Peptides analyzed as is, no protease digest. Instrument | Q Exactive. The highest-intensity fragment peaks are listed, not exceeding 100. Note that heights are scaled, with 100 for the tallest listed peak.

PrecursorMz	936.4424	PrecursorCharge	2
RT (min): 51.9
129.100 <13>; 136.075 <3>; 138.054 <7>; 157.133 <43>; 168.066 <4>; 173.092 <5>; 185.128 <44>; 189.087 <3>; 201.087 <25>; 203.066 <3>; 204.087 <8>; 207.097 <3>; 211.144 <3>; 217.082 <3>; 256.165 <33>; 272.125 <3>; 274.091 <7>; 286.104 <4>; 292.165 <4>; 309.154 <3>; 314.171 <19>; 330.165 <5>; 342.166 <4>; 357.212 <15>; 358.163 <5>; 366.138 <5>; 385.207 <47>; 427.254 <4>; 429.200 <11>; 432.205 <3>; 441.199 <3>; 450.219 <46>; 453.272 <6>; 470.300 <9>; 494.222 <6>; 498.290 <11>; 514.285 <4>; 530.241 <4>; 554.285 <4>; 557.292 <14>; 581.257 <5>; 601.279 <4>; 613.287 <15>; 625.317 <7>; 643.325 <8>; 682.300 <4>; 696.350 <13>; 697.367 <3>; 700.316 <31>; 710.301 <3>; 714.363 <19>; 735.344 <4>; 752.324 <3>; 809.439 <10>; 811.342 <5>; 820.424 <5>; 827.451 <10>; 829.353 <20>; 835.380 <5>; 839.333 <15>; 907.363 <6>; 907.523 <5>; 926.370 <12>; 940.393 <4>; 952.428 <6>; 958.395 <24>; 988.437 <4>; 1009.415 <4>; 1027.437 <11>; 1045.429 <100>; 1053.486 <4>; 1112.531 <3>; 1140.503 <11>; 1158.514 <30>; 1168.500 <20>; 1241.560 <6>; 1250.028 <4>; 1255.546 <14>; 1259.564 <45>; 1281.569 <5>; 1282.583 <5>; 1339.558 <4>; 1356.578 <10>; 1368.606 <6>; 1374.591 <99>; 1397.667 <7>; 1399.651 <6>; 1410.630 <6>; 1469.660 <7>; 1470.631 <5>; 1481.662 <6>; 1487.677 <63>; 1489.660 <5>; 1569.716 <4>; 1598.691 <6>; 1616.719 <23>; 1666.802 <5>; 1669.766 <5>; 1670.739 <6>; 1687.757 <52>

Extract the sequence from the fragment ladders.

The precursor's neutral mass is 1870.870 Da, given m/z 936.4424 and charge 2+.

We read the y series from the C-terminus, starting from water plus a proton (19.018):
y2 207.097: +188.079 = a mass that would fit G + M, or S + T
y4 450.219: +243.122 = a mass that would fit D + K, or R + S
y5 613.287: +163.068 = Y
y6 700.316: +87.029 = S
y7 829.353: +129.037 = E
y8 958.395: +129.042 = E
y9 1045.429: +87.034 = S
y10 1158.514: +113.085 = L/I
y11 1259.564: +101.050 = T
y12 1374.591: +115.027 = D
y13 1487.677: +113.086 = L/I
y14 1616.719: +129.042 = E
y15 1687.757: +71.038 = A
Last y ion to MH+: 184.12 = a mass that would fit A + L/I

b series, read from the N-terminus, starting from a proton (1.007):
b2 185.128: +184.121 = a mass that would fit A + L/I
b3 256.165: +71.037 = A
b4 385.207: +129.042 = E
b5 498.290: +113.083 = L/I
b7 714.363: +216.073 = a mass that would fit D + T, or E + S
b8 827.451: +113.088 = L/I

What the steps support is [184.121]AELDTLSEESY[243.122][188.079]; they leave the rest open. L is written for L/I.

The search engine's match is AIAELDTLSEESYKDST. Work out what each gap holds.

184.121: AI, 184.121 by calculation
243.122: KD, 243.122 by calculation
188.079: ST, 188.080 by calculation
Calculated mass 1870.868 Da; observed 1870.870 Da.

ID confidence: near certain
Annotated peaks:
y2+ 207.097
y4+ 450.219
y5+ 613.287
y6+ 700.316
y7+ 829.353
y8+ 958.395
y9+ 1045.429
y10+ 1158.514
y11+ 1259.564
y12+ 1374.591
y13+ 1487.677
y14+ 1616.719
y15+ 1687.757
b2+ 185.128
b3+ 256.165
b4+ 385.207
b5+ 498.290
b7+ 714.363
b8+ 827.451
y2-H2O+ 189.087
y4-H2O+ 432.205
y6-H2O+ 682.300
y7-H2O+ 811.342
y8-H2O+ 940.393
y10-H2O+ 1140.503
y11-H2O+ 1241.560
y12-H2O+ 1356.578
y13-H2O+ 1469.660
y13-NH3+ 1470.631
y13-H2O++ 735.344
y14-H2O+ 1598.691
y15-H2O+ 1669.766
y15-NH3+ 1670.739
y15-H2O++ 835.380
b7-H2O+ 696.350
b8-H2O+ 809.439
a2+ 157.133
a4+ 357.212
a5+ 470.300
internal AE-CO 173.092
internal AE 201.087
internal DS 203.066
internal DT 217.082
internal YK 292.165
internal IAE 314.171
internal LDT 330.165
internal ELD 358.163
internal IAEL 427.254
internal AELD 429.200
internal SYKD 494.222
imm(Y) 136.075